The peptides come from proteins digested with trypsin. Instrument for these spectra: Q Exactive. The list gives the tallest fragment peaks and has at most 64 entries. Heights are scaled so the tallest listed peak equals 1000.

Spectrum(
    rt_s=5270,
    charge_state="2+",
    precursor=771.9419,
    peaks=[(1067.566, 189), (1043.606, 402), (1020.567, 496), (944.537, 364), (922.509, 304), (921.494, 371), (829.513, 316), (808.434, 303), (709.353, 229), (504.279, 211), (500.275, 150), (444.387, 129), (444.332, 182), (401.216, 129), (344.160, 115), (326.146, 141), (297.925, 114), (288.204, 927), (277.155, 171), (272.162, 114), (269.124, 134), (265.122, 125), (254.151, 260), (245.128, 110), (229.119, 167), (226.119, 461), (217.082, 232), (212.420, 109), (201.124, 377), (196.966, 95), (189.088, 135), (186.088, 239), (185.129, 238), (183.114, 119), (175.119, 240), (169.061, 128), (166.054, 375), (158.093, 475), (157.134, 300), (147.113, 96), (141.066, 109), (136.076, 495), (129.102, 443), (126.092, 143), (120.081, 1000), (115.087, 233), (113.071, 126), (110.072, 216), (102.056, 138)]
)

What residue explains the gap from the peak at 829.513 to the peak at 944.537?
Delta = 115.024; match: aspartate (D) (residue mass 115.027).

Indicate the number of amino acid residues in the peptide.
Residues: 14.

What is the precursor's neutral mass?
1541.869 Da, from (m/z − 1.00728) × 2.

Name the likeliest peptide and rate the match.
ALSEVVDLVITDLR (near certain)

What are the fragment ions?
imm. E 102.056 | a2 157.134 | y1-NH3 158.093 | y1 175.119 | b2 185.129 | b3-H2O 254.151 | b3 272.162 | y2 288.204 | b5 500.275 | y4 504.279 | y7 829.513 | y8 944.537 | y9 1043.606

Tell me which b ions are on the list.
b2, b3 and b5.

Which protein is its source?
Transcriptional regulator (HMPREF9195_01957, A0AA87NPB9, Treponema medium), residues 42 to 55.

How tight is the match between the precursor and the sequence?
The m/z calculates to 771.9405, so the error is +1.8 ppm.

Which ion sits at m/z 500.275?
The ion b5 accounts for m/z 500.275: the first 5 residues (ALSEV), charge 1+.